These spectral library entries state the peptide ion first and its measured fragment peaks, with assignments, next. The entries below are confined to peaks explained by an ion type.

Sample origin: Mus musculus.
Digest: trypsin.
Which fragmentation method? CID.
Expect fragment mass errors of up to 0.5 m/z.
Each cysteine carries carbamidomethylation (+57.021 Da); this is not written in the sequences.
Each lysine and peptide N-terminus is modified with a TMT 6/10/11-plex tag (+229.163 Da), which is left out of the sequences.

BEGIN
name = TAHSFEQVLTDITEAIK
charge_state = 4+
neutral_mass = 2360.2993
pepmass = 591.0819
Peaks
376.2 Th, 999 [y1];
377.2 Th, 136 [y1 isotope];
489.2 Th, 603 [y2];
490.2 Th, 128 [y2 isotope];
560.2 Th, 229 [y3 or y8^2];
565.3 Th, 48 [b8^2];
621.9 Th, 79 [b9^2];
689.2 Th, 54 [y4];
837.1 Th, 128 [b13^2];
937.4 Th, 428 [b15^2]
END
Certainty: 0.99